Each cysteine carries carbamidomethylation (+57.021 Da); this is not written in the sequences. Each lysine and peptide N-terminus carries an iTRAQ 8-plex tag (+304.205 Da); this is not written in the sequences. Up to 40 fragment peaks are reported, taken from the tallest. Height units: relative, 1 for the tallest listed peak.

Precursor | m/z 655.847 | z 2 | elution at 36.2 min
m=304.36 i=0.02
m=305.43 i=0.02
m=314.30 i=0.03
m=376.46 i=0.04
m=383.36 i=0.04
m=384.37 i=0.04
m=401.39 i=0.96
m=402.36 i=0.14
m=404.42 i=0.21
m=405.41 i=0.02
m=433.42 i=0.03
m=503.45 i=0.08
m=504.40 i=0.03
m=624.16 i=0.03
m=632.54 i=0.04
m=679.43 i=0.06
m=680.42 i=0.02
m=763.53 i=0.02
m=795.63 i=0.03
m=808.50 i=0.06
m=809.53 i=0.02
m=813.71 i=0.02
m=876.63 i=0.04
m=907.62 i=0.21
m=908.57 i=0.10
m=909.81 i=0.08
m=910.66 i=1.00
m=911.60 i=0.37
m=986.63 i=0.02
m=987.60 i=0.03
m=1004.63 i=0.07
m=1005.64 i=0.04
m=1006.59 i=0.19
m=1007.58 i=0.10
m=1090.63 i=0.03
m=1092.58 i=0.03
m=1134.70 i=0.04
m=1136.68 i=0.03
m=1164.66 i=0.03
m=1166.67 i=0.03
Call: VVEYDPER
Certainty: 99%
Elemental formula: C51[13C]7H91N14[15N]O19
Matched intensity: 79%
Bond coverage: 7 of 7
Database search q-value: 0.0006
From protein: H/ACA ribonucleoprotein complex subunit DKC1 (Dkc1, P40615)
Location: 205-212
Observed mass: 1309.679 Da
Order not fixed by the main ion series: none
Interpreted peaks: b5 910.66; y3 401.39; b5 M+1 911.60; y7 907.62; b1 404.42; y3 M+1 402.36; y7 M+1 908.57; b2 503.45; y6 808.50; y5 679.43; y3-H2O 383.36; b3 632.54; a1 376.46; b7 1136.68; b4 795.63; b2 M+1 504.40; y6 M+1 809.53; b1 M+1 405.41; y2 304.36; y5 M+1 680.42

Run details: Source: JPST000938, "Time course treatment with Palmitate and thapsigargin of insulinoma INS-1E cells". Origin (species): Rattus rattus. Conditions of this sample: material: INS-1E insulinoma cells; strain: INS-1E. Proteins were digested with trypsin. The peptide ions were fragmented by CID; the mass spectrometer was LTQ Orbitrap Velos. Fragment masses are of low resolution, good to about 0.5 m/z.